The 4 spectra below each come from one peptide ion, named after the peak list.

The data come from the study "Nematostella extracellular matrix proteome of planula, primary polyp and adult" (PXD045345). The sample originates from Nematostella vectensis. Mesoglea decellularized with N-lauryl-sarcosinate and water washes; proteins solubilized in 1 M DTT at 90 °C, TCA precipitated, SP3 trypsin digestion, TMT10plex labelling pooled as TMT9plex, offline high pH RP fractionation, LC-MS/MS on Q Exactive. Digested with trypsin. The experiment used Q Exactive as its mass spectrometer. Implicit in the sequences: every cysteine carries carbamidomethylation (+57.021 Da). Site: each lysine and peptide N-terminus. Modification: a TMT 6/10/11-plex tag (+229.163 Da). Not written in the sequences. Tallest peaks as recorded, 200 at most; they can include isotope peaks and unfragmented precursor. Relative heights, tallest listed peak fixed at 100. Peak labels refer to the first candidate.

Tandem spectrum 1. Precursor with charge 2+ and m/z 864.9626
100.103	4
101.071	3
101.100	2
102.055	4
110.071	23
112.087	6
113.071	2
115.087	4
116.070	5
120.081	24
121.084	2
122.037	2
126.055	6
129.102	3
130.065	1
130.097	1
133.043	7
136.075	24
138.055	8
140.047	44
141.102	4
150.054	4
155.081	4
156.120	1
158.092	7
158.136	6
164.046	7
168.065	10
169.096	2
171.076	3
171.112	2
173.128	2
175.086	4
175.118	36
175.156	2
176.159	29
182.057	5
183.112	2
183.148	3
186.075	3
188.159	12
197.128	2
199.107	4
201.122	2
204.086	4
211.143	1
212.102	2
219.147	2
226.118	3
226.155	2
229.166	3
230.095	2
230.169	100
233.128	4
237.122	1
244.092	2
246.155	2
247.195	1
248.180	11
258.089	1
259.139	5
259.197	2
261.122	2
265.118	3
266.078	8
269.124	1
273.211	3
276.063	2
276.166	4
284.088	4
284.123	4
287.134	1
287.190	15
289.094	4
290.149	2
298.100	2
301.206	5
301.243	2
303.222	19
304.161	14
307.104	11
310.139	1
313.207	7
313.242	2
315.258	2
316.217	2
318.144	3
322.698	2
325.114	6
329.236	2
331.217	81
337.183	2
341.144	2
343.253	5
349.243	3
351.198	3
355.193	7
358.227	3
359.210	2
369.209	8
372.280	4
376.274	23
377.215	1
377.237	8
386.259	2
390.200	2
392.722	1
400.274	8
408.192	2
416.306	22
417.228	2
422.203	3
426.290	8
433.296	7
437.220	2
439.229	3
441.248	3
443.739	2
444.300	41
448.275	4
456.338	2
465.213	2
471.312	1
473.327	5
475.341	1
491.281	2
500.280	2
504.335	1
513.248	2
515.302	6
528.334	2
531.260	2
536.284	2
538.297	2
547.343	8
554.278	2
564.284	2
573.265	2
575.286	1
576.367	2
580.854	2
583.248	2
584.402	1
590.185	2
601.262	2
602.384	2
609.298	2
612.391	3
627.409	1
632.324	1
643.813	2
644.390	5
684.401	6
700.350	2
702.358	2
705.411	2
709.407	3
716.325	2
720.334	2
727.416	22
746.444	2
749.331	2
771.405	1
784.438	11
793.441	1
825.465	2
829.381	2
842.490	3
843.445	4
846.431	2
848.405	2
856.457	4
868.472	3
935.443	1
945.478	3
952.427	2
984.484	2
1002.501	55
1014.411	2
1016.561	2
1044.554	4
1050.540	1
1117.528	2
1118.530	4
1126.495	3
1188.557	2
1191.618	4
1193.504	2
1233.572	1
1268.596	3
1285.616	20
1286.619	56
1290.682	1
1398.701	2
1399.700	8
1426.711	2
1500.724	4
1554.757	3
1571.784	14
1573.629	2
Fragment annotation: y1 +R = 175.12, y2 +T = 276.17, y3 +Y = 439.23, y4 +V = 538.30, y7 +PYF = 945.48, y8 +G = 1002.50, y9 +D = 1117.53, y10 +A = 1188.56, y11 +P = 1285.62, y12 +I = 1398.70, b1 +T = 331.22, b2 +I = 444.30, b4 +PA = 612.39, b5 +D = 727.42, b6 +G = 784.44, b8 +PY = 1044.55, b9 +F = 1191.62, b10 +V = 1290.68, y1-NH3 = 158.09, y2-NH3 = 259.14, y3-NH3 = 422.20, y8-H2O = 984.48, y11-NH3 = 1268.60, b2-H2O = 426.29, b5-H2O = 709.41, a1 = 303.22, a2 = 416.31, a8 = 1016.56, internal ADG = 244.09, internal PAD = 284.12, internal GPY = 318.14, internal PADG = 341.14, internal PYF = 408.19, internal GPYF = 465.21, internal YFVY = 573.27, internal PADGPY = 601.26, imm R-NH3 = 112.09, imm F = 120.08, imm Y = 136.08, tag ion = 230.17, imm F iso1 = 121.08
Possible peptides:
#1 TIPADGPYFVYTR, probability 99%
Chemical formula: C79[13C]4H122N17[15N]O22
Calculated mass: 1727.9086 Da
Matched intensity: 44%
Backbone bonds with an ion: 11 of 12
From protein: Aldehyde dehydrogenase domain-containing protein (NEMVEDRAFT_v1g181421, A7RSB4)
Location: 138-150
Protein's organism: Nematostella vectensis

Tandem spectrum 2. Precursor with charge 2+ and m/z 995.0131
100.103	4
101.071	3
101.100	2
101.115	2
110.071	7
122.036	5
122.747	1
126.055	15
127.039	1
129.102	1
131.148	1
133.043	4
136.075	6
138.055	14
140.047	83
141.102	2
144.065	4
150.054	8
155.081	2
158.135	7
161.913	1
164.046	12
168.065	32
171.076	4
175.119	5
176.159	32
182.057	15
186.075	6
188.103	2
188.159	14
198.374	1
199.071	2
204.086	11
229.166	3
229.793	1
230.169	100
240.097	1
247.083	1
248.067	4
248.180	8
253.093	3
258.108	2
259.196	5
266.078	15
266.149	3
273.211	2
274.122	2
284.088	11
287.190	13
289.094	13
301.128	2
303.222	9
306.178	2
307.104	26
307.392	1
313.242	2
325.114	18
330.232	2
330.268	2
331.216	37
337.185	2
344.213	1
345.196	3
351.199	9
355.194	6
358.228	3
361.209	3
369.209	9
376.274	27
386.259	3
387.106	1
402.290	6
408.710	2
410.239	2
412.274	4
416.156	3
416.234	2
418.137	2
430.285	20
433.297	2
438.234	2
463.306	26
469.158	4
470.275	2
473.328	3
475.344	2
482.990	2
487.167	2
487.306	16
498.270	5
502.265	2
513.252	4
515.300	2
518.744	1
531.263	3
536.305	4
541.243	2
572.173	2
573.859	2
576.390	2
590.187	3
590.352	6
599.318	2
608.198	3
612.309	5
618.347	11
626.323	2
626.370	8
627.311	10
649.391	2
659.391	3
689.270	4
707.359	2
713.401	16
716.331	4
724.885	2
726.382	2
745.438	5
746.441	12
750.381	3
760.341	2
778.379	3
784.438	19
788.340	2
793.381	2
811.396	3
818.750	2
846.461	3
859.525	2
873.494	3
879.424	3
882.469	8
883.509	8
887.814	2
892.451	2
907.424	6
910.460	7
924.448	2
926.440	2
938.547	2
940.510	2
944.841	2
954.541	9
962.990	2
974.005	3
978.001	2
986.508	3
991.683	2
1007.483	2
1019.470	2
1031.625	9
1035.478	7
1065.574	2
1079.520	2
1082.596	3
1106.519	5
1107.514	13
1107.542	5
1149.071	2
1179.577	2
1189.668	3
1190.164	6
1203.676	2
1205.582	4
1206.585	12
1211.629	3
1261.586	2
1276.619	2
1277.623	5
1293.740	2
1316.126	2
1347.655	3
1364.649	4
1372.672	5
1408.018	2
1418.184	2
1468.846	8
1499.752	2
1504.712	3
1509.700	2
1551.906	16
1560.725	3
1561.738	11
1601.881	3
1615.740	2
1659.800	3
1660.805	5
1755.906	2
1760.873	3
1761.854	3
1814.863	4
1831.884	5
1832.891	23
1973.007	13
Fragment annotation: y1 +K = 376.27, y2 +S = 463.31, y3 +Y = 626.37, y4 +S = 713.40, y5 +A = 784.44, y6 +V = 883.51, y7 +A = 954.54, y8 +Q = 1082.60, b1 +T = 331.22, b2 +V = 430.29, b3 +G = 487.31, b4 +M = 618.35, b5 +C = 778.38, b6 +E = 907.42, b7 +Q = 1035.48, b8 +A = 1106.52, b9 +V = 1205.58, b10 +A = 1276.62, y8-NH3 = 1065.57, b2-H2O = 412.27, b12-NH3 = 1509.70, a1 = 303.22, a2 = 402.29, a4 = 590.35, a5 = 750.38, a6 = 879.42, a7 = 1007.48, internal CEQ = 418.14, imm Q = 101.07, imm C(cam) = 133.04, imm Y = 136.08, tag ion = 230.17, tag reporter = 131.15
Possible peptides:
#1 TVGMCEQAVASYSK, probability 99%
Chemical formula: C79[13C]8H143N19[15N]2O27S2
Calculated mass: 1988.0113 Da
Matched intensity: 31%
Backbone bonds with an ion: 13 of 13

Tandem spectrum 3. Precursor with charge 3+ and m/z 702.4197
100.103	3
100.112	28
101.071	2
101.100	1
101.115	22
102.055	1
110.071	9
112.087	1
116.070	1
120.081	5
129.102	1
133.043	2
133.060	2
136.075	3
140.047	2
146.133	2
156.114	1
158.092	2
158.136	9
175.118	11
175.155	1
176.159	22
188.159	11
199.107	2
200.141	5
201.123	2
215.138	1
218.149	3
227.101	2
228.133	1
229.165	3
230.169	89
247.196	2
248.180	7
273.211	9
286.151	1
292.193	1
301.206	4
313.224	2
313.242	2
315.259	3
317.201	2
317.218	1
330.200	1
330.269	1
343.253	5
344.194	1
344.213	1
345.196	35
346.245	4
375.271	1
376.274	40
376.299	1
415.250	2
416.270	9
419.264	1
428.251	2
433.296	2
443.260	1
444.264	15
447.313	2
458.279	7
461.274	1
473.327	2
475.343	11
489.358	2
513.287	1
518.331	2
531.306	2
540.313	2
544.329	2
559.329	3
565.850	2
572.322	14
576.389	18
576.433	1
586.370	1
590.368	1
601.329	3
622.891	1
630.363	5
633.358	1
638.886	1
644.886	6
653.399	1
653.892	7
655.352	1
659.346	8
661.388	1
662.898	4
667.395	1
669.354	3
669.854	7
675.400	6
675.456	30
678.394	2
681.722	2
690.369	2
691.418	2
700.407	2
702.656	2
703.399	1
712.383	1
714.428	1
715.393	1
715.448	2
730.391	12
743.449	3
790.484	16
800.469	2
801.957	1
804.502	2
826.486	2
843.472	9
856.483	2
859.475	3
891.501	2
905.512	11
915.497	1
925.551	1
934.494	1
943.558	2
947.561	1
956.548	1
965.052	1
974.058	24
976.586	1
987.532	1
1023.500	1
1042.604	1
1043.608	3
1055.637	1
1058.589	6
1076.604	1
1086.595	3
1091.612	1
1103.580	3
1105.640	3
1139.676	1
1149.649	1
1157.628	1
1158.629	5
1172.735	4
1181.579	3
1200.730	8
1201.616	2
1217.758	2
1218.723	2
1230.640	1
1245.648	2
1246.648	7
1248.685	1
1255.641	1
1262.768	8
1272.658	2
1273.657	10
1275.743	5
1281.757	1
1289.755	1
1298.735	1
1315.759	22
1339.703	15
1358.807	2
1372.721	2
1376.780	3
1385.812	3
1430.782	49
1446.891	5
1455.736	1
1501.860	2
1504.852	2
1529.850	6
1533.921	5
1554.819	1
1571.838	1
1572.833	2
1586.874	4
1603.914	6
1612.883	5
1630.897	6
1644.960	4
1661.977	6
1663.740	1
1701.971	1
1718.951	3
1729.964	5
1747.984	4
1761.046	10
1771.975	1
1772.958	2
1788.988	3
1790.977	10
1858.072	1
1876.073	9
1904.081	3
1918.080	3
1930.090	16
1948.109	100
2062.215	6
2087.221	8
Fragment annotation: y1 +K = 376.27, y2 +V = 475.34, y3 +T = 576.39, y4 +V = 675.46, y5 +D = 790.48, y6 +D = 905.51, y7 +K = 1262.77, y9 +AL = 1446.89, y10 +S = 1533.92, y11 +Q = 1661.98, y12 +V = 1761.05, b1 +D = 345.20, b2 +V = 444.26, b3 +Q = 572.32, b5 +SA = 730.39, b6 +L = 843.47, b7 +K = 1200.73, b8 +D = 1315.76, b9 +D = 1430.78, b10 +V = 1529.85, b11 +T = 1630.90, b12 +V = 1729.96, y11-NH3 = 1644.96, b5-H2O = 712.38, b8-NH3 = 1298.74, b11-H2O = 1612.88, b12-H2O(2+) = 856.48, a1 = 317.20, a2 = 416.27, a3 = 544.33, a7 = 1172.74, a10 = 1501.86, a12 = 1701.97, internal LKD = 586.37, imm Q = 101.07, tag ion = 230.17
Possible peptides:
#1 DVQSALKDDVTVK, probability 99%
Chemical formula: C84[13C]12H164N19[15N]3O29
Calculated mass: 2104.2348 Da
Matched intensity: 42%
Backbone bonds with an ion: 12 of 12
From protein: Prosaposin (NEMVEDRAFT_v1g233046, A7SDD7)
Location: 305-317
Protein's organism: Nematostella vectensis

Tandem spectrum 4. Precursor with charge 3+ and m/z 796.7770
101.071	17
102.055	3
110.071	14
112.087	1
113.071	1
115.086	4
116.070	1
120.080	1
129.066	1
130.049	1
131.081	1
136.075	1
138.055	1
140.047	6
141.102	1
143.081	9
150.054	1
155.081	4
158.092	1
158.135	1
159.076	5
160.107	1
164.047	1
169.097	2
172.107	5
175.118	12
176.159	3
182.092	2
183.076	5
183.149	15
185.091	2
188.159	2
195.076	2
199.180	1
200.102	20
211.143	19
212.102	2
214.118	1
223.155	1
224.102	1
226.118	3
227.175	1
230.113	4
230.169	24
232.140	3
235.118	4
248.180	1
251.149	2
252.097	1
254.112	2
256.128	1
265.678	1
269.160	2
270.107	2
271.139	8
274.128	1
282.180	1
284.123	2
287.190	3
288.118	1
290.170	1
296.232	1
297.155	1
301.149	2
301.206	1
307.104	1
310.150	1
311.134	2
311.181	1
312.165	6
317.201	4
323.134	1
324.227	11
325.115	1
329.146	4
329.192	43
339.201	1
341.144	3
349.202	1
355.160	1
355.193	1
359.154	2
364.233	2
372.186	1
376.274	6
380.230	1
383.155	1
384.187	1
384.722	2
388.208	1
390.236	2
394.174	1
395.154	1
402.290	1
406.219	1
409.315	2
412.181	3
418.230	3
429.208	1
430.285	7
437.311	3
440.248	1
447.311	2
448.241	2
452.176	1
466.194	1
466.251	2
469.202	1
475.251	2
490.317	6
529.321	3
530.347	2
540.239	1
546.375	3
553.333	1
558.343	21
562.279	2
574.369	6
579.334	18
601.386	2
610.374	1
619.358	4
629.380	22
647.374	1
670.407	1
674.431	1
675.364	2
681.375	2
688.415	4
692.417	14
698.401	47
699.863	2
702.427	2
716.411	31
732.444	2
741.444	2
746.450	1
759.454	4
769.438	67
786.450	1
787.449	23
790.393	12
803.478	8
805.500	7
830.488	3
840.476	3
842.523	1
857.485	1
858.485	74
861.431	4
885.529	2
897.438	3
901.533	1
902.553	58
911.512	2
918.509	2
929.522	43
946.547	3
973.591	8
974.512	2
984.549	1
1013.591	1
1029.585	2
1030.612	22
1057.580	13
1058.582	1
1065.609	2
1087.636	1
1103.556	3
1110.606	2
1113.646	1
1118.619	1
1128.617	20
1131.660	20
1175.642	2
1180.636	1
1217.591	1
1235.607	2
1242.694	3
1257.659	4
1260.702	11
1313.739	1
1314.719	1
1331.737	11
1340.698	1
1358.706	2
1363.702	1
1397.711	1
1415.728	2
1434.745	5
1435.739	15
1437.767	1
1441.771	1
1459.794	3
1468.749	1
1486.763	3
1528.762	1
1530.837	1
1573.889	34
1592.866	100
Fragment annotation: y1 +R = 175.12, y2 +G = 232.14, y3 +P = 329.19, y4 +H = 466.25, y5 +I = 579.33, y5(2+) = 290.17, y6 +I = 692.42, y7 +L = 805.50, y8 +P = 902.55, y9 +A = 973.59, y10 +G = 1030.61, y11 +T = 1131.66, y12 +E = 1260.70, y13 +A = 1331.74, y14 +Q = 1459.79, y15 +A = 1530.84, b1 +S = 317.20, b2 +L = 430.29, b3 +Q = 558.34, b4 +A = 629.38, b5 +S = 716.41, b6 +A = 787.45, b7 +A = 858.49, b8 +A = 929.52, b9 +Q = 1057.58, b10 +A = 1128.62, b11 +E = 1257.66, b12 +T = 1358.71, b13 +G = 1415.73, b14 +A = 1486.76, y1-NH3 = 158.09, y3-H2O = 311.18, y3-NH3 = 312.17, y4-H2O = 448.24, y8-NH3 = 885.53, y10-NH3 = 1013.59, y11-H2O = 1113.65, y12-H2O = 1242.69, y13-H2O = 1313.74, y13-NH3 = 1314.72, b5-H2O = 698.40, b6-H2O = 769.44, b7-H2O = 840.48, b8-H2O = 911.51, b10-H2O = 1110.61, b12-H2O = 1340.70, b13-H2O = 1397.71, b14-H2O = 1468.75, a2 = 402.29, a3 = 530.35, a4 = 601.39, a5 = 688.42, a6 = 759.45, a7 = 830.49, a8 = 901.53, a9 = 1029.59, internal AA-CO = 115.09, internal GA = 129.07, internal AS-CO = 131.08, internal AP-CO = 141.10, internal AA = 143.08, internal PG = 155.08, internal AS = 159.08, internal AP = 169.10, internal QA-CO = 172.11, internal PL-CO = 183.15, internal LI-CO = 199.18, internal QA = 200.10, internal PL = 211.14, internal ASA-H2O = 212.10, internal AAA = 214.12, internal IH-CO = 223.16, internal GAP = 226.12, internal LI = 227.18, internal ASA = 230.11, internal HP = 235.12, internal IH = 251.15, internal ETG-H2O = 270.11, internal AAQ = 271.14, internal APL = 282.18, internal ETG = 288.12, internal ASAA = 301.15, internal QAE-H2O = 311.13, internal PLI = 324.23, internal QAE = 329.15, internal GAPL = 339.20, internal AETG = 359.15, internal IIH = 364.23, internal PLII = 437.31, internal PLIIH = 574.37, imm Q = 101.07, imm E = 102.06, imm H = 110.07, imm R-NH3 = 112.09, tag ion = 230.17, b9 iso1 = 1058.58
Possible peptides:
#1 SLQASAAAQAETGAPLIIHPGR, probability 99%
Chemical formula: C101[13C]4H175N30[15N]O32
Calculated mass: 2387.3124 Da
Matched intensity: 72%
Backbone bonds with an ion: 21 of 21
From protein: Phosphotriesterase-related protein (v1g177083, A7RFA1)
Location: 184-205
Protein's organism: Nematostella vectensis